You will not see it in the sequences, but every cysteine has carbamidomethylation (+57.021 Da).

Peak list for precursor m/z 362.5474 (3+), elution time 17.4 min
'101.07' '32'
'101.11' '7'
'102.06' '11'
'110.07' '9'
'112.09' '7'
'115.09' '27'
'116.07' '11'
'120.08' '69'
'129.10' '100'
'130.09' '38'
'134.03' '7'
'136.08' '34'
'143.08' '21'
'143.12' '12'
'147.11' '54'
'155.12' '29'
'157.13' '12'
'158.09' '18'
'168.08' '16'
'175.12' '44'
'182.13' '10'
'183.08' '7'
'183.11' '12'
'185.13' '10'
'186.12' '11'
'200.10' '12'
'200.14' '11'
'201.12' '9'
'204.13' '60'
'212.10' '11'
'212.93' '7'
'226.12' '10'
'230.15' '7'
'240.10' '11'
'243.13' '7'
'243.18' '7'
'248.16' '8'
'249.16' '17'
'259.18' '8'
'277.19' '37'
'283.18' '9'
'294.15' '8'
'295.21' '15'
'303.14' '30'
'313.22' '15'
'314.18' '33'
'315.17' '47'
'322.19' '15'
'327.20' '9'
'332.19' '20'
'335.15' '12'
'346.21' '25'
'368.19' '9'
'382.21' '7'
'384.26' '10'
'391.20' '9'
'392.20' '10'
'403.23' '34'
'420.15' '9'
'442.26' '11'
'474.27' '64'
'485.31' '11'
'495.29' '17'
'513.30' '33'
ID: KAIEAVAAQGK, confident, 99%
Modifications: none
Explained intensity: 50%
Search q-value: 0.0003
Peaks accounted for:
Imm-Q	101.07
a1	101.11
Imm-E	102.06
y1-H2O	129.10
y1-NH3	130.09
y1	147.11
b2-H2O	182.13
b2-NH3	183.11
y2-H2O	186.12
b2	200.14
y2	204.13
b3-H2O	295.21
b3	313.22
y7-NH3^2	314.18
y3-NH3	315.17
y3	332.19
y4	403.23
b4	442.26
y5	474.27
a5	485.31
b5-H2O	495.29
b5	513.30

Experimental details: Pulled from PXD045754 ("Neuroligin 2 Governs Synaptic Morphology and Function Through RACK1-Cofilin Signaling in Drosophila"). The sample comes from Drosophila melanogaster. The study asks how Drosophila Neuroligin 2 (DNlg2) controls F-actin assembly at the neuromuscular junction. Mass spectrometry was used to find DNlg2-interacting proteins. One experiment used GFP-Trap pull-down of EGFP-tagged DNlg2 against a GFP-only control. The other used GST pull-downs of the extracellular and intracellular DNlg2 fragments incubated with adult fly head lysate. Sample details: extract: affinity pull-down. Protein cleavage by trypsin. Run on Q Exactive, fragmented with HCD.